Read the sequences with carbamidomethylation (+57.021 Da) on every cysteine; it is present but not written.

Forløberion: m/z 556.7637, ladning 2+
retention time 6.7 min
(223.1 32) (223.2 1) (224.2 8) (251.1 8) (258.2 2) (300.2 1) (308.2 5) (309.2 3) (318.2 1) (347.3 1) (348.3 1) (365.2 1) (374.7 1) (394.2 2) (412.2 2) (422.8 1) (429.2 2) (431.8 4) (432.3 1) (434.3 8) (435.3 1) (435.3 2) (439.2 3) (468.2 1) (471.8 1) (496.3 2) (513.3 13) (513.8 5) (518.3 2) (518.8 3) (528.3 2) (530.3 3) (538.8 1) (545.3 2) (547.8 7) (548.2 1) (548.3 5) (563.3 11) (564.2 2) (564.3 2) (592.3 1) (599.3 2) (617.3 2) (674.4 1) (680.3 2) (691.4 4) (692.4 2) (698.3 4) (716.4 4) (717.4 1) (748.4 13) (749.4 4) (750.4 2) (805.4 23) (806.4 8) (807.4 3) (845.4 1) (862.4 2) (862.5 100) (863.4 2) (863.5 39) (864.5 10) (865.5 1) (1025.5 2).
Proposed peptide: LHGYTCFSK - tentative, 55%
Matched peaks: a2 at 223.1, b2 at 251.1, b3 at 308.2, y7++ at 431.8, precursor-H2O++ at 547.8, y6 at 805.4, y6 13C at 806.4, y7 at 862.5, y7 13C at 863.4

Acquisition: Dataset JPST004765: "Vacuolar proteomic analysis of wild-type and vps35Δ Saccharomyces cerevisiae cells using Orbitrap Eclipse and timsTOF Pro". The biological material was derived from Saccharomyces cerevisiae. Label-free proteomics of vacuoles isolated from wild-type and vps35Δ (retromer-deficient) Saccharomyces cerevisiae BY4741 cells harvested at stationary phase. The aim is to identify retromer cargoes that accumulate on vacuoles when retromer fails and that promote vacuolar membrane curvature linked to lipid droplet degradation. For digestion, trypsin was used. Fragment tolerance: 0.5 m/z.